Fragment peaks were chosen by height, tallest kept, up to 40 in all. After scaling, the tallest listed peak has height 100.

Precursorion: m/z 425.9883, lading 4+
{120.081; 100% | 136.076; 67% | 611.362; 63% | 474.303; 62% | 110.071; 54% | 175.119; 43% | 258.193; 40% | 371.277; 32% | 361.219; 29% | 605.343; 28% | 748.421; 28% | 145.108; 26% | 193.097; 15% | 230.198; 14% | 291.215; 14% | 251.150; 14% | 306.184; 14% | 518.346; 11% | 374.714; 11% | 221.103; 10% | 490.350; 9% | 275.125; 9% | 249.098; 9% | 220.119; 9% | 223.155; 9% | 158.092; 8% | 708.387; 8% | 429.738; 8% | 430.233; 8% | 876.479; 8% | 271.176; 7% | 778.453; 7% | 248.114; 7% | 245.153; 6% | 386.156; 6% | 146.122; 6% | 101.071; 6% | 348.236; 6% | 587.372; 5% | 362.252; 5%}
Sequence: [iTRAQ4plex]-LLFSGYQHHLSVR (99%)
Modifications: an iTRAQ 4-plex tag on the N-terminus | Formula: C76[13C]3H121N22[15N]O19 | Theoretical neutral mass: 1699.9280 Da | Bonds covered: 9 of 12 | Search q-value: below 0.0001 | Measured neutral mass: 1699.924 Da
What each peak is: 120.081 F immonium, 136.076 Y immonium, 611.362 y5, 474.303 y4, 110.071 H immonium, 175.119 y1, 258.193 b1, 371.277 b2, 361.219 y3, 748.421 y6, 145.108 whole tag, 230.198 a1, 251.150 internal-HL, 306.184 y5++, 518.346 b3, 374.714 y6++, 490.350 a3, 275.125 internal-HH, 223.155 internal-HL-CO, 158.092 y1-NH3, 429.738 y7-H2O++, 430.233 y7-NH3++, 876.479 y7, 101.071 Q immonium, 587.372 b4-H2O

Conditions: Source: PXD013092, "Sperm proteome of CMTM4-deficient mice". Species of origin: Mus musculus. The sample: material: sperm; itraq mix: Cmtm4 knockout and wild type. Digestion was done with trypsin. Data acquired on Q Exactive.